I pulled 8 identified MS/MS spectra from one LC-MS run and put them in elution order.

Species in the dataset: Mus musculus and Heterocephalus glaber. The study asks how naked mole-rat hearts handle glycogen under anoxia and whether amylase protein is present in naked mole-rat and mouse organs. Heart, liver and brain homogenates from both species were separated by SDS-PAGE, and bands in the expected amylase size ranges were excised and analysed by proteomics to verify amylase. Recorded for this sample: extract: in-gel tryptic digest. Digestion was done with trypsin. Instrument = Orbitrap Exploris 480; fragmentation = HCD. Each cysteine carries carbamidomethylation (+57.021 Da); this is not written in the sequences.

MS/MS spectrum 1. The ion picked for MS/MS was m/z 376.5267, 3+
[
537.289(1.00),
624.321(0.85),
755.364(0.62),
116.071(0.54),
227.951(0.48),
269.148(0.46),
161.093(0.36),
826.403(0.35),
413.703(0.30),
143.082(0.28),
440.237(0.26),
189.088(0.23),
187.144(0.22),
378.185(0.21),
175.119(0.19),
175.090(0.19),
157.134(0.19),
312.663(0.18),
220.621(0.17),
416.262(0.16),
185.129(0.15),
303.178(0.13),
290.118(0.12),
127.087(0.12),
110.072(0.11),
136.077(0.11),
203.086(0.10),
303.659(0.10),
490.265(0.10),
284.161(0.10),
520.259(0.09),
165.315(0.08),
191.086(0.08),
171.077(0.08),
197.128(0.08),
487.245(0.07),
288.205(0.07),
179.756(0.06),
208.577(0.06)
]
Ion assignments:
y1	175.119
y2	303.178
y3	440.237
y3++	220.621
y4	537.289
y4++	269.148
y5	624.321
y5++	312.663
y6	755.364
y6++	378.185
y7	826.403
y7++	413.703
b2	189.088
y4-NH3	520.259
y5-H2O++	303.659
b2-H2O	171.077
b3-H2O	284.161
a2	161.093
int. LA-CO	157.134
int. AM-CO	175.090
int. LA	185.129
int. AM	203.086
int. AMS	290.118
imm. H	110.072
Ranked matches: {"STLAMSPHQR": "99%"}
Mods: none
Matched intensity: 72%
Cleavages seen: 8 of 9
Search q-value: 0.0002
Stretches of unproven order: S1-T2

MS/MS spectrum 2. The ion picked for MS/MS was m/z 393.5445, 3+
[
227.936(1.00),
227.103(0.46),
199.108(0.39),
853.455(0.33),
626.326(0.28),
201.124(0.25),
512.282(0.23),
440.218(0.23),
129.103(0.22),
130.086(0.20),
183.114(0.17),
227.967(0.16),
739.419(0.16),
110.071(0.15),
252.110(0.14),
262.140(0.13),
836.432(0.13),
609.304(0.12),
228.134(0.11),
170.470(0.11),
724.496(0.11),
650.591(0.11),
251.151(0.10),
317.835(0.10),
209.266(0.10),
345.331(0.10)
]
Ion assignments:
y2	262.140
y4	512.282
y5	626.326
y7	853.455
b2	227.103
b4	440.218
y1-H2O	129.103
y1-NH3	130.086
y5-NH3	609.304
y7-NH3	836.432
a2	199.108
int. NI	228.134
int. HL	251.151
int. NH	252.110
imm. H	110.071
Ranked matches: {"PEVNINHLDK": "99%"}
Mods: none
Matched intensity: 58%
Cleavages seen: 6 of 9
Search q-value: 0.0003
Stretches of unproven order: P1-E2, H7-L8, D9-K10

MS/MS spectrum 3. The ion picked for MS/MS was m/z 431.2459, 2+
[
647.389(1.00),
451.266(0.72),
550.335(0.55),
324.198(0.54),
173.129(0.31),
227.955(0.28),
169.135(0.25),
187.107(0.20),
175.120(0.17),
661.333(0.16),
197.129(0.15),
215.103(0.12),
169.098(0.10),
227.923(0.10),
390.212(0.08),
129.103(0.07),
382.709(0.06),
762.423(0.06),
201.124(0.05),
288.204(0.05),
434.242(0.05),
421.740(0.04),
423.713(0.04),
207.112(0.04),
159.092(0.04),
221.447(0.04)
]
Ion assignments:
y1	175.120
y2	288.204
y3	451.266
y4	550.335
y5	647.389
y5++	324.198
y6	762.423
b2	215.103
y3-NH3	434.242
a2	187.107
int. PV-CO	169.135
int. PV	197.129
Ranked matches: {"VDPVYIR": "99%"}
Mods: none
Matched intensity: 73%
Cleavages seen: 6 of 6
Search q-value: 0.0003
Stretches of unproven order: none

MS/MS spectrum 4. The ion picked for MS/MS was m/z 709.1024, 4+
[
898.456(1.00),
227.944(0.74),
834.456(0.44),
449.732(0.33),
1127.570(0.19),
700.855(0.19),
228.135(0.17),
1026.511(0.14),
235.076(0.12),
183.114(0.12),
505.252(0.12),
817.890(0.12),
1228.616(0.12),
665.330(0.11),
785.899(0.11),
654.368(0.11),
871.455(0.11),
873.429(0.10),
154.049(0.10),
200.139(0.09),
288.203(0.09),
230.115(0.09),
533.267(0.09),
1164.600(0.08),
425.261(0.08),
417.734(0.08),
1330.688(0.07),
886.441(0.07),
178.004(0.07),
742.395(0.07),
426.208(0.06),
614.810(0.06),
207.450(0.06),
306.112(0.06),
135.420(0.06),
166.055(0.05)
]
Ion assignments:
y2	288.203
y3	425.261
y5	654.368
y7	898.456
y7++	449.732
y8	1026.511
y9	1127.570
y10	1228.616
y10++	614.810
y11++	665.330
y12++	700.855
y14++	817.890
b2	228.135
b7	742.395
b8	871.455
y7-CH4SO	834.456
y7-CH4SO++	417.734
y8-NH3++	505.252
a2	200.139
int. QT	230.115
int. SM[+15.9949]	235.076
int. SM[+15.9949]A	306.112
Ranked matches: {"LNSEGKLEQTVSM[+15.9949]ATTTQPM[+15.9949]TQHLR": "99%"}
Mods: oxidation on M13 and oxidation on M20
Matched intensity: 69%
Cleavages seen: 13 of 24
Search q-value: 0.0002
Stretches of unproven order: L1-N2, S3-L7, Q9-V11, S12-M13, P19-M20, T21-Q22, L24-R25

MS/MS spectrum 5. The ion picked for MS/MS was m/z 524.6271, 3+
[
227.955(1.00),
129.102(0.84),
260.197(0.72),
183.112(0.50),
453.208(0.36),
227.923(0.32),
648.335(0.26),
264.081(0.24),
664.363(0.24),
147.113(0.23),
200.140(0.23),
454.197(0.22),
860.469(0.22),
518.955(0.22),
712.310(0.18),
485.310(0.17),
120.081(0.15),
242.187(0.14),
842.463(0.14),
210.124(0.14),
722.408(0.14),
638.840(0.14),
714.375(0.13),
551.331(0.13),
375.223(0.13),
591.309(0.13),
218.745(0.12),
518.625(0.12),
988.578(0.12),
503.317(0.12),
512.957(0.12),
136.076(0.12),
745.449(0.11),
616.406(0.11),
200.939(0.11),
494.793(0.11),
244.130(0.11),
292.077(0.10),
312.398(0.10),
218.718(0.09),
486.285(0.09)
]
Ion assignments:
y1	147.113
y2	260.197
y3	375.223
y4	503.317
y5	616.406
y6	745.449
y7	860.469
y8	988.578
y8++	494.793
y9++	551.331
y12++	722.408
y1-H2O	129.102
y2-H2O	242.187
y4-H2O	485.310
y4-NH3	486.285
y7-H2O	842.463
y11-NH3++	664.363
b2-H2O	210.124
b4-H2O	453.208
b4-NH3	454.197
b11-NH3++	648.335
a2	200.140
prec-H2O+++	518.625
prec-NH3+++	518.955
int. KD	244.130
Ranked matches: {"QVQDLKDEIKDLK": "99%"}
Mods: none
Matched intensity: 60%
Cleavages seen: 10 of 12
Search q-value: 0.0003
Stretches of unproven order: V2-D4

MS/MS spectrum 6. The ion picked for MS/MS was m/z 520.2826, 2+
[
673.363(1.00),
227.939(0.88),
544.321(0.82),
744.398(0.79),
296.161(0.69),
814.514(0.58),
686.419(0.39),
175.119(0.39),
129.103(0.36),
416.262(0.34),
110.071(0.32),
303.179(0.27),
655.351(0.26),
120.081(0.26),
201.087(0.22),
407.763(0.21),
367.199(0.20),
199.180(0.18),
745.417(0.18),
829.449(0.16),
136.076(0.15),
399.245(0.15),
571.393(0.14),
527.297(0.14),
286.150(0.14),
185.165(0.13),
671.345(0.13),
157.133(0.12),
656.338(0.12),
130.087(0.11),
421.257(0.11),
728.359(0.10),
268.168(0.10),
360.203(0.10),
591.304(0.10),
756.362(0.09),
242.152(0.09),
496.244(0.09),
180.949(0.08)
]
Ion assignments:
y1	175.119
y2	303.179
y3	416.262
y4	544.321
y5	673.363
y6	744.398
b3	296.161
b4	367.199
b5	496.244
y2-NH3	286.150
y4-NH3	527.297
y5-H2O	655.351
y5-NH3	656.338
a3	268.168
int. AE	201.087
int. QL	242.152
Ranked matches: {"[-17.0265]-QALAEQLQR": "99%"}
Mods: cyclisation to pyroglutamate on the N-terminus
Matched intensity: 53%
Cleavages seen: 6 of 8
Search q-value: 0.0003
Stretches of unproven order: Q1-L3

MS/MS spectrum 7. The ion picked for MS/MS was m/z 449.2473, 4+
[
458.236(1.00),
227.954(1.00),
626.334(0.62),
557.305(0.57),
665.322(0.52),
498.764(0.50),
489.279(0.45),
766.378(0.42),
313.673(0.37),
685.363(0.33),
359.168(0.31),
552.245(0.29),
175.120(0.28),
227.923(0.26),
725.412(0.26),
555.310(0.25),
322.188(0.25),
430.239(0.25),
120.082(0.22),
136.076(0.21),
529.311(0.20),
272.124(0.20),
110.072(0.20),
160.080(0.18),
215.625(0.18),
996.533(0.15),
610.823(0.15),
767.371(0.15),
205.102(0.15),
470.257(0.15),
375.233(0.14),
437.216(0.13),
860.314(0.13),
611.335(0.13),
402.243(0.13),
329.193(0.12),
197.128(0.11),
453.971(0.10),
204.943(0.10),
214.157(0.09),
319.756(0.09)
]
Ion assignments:
y1	175.120
y3	402.243
y4	489.279
y5	626.334
y5++	313.673
y6	725.412
y8++	470.257
y9	996.533
y9++	498.764
y10++	555.310
b3	359.168
b4	458.236
b5	557.305
b6	685.363
y11-NH3++	610.823
a4	430.239
a5	529.311
int. GDV	272.124
imm. H	110.072
Ranked matches: {"SRDVVQLGDVVHSVQR": "99%"}
Mods: none
Matched intensity: 56%
Cleavages seen: 11 of 15
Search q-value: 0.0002
Stretches of unproven order: S1-D3, D9-V10, V14-Q15

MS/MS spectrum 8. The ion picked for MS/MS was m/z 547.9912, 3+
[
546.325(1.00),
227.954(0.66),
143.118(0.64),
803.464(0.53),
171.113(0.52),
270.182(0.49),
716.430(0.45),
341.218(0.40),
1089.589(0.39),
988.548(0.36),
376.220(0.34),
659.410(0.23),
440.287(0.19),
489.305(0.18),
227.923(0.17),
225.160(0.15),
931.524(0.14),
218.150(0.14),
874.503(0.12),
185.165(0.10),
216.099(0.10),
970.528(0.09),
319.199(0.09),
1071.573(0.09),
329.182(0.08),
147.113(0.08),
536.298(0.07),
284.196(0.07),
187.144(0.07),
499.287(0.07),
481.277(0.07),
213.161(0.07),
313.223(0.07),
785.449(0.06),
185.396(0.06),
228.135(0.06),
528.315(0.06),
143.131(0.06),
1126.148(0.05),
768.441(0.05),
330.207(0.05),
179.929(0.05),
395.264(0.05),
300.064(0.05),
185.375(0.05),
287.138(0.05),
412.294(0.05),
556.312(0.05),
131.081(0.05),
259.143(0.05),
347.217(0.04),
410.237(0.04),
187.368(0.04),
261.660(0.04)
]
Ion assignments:
y1	147.113
y2	218.150
y3	319.199
y4	376.220
y5	489.305
y6	546.325
y7	659.410
y7++	330.207
y8	716.430
y9	803.464
y10	874.503
y11	931.524
y12	988.548
y13	1089.589
b2	171.113
b3	270.182
b4	341.218
b5	440.287
y6-H2O	528.315
y9-H2O	785.449
y12-H2O	970.528
y13-H2O	1071.573
y13-H2O++	536.298
a2	143.118
a4	313.223
a5	412.294
int. LV-CO	185.165
int. LV	213.161
int. TGG	216.099
int. GLG	228.135
int. LVA	284.196
int. TGGA	287.138
int. ITGG	329.182
Ranked matches: {"GLVAVITGGASGLGLGTAK": "99%"}
Mods: none
Matched intensity: 79%
Cleavages seen: 17 of 18
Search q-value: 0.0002
Stretches of unproven order: G1-L2